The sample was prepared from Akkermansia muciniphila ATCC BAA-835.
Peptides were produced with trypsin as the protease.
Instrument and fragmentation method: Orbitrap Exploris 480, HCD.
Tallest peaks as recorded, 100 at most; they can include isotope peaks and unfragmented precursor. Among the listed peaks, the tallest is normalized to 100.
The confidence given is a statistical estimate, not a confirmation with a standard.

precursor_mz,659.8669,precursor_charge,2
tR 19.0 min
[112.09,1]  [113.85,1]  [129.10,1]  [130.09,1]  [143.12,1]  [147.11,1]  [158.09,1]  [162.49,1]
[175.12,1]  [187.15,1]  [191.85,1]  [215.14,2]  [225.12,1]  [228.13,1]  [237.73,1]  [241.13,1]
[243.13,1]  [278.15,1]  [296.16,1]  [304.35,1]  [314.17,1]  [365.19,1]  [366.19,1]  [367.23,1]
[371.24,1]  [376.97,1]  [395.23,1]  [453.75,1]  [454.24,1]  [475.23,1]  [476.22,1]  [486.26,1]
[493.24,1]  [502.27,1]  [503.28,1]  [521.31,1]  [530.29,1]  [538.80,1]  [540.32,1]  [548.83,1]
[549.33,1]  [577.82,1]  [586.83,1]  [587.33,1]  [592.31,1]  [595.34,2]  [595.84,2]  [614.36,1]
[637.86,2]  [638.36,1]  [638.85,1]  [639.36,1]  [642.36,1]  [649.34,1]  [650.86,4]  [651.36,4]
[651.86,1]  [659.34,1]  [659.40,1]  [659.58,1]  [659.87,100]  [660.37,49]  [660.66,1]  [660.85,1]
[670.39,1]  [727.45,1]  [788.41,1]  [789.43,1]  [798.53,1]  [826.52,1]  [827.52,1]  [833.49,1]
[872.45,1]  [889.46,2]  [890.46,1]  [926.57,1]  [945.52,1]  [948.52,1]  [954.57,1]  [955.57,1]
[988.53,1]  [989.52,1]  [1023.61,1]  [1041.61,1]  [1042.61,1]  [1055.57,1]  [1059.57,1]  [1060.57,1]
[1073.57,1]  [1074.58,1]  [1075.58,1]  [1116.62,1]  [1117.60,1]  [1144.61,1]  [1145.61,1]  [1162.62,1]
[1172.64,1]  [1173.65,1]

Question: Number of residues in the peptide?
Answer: It has 11 residues.

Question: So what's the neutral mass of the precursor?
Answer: Computed: 1317.719 Da. Method: (m/z − 1.00728) × 2.

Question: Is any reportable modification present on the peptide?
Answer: No, nothing to report.

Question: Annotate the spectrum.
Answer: y1 175.12, y4 502.27, y5 649.34, y7++ 453.75, y9++ 538.80, y10++ 595.34, b2 243.13, b3 314.17, b6 670.39, b8 945.52, b9 1073.57, b10 1144.61, y1-NH3 158.09, y6-NH3 788.41, y7-NH3 889.46, y8-NH3 988.53, y9-NH3 1059.57, y9-NH3++ 530.29, y10-NH3 1172.64, y10-NH3++ 586.83, b2-H2O 225.12, b3-H2O 296.16, b4-H2O 395.23, b9-H2O 1055.57, a2 215.14, a10 1116.62, prec-H2O++ 650.86, prec++ 659.87, int FQQA 475.23, immonium R-NH3 112.09, y4 M+1 503.28, y10-NH3++ M+1 587.33, y10++ M+1 595.84, prec-H2O++ M+1 651.36, prec++ M+1 660.37, y7-NH3 M+1 890.46, y9-NH3 M+1 1060.57, b9 M+1 1074.58, b9 M+2 1075.58, b10 M+1 1145.61, y10-NH3 M+1 1173.65

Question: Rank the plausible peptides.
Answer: ELAVTRFQQAR (firm)
Further peaks fit a co-eluting peptide: TLRDKLVQSMK (2+), giving y1 147.11, y2 278.15, y3 365.19, b3 371.24, b4 486.26, y4 493.24, b5 614.36, b6 727.45, b7 826.52, y7 833.49, y8 948.52, b8 954.57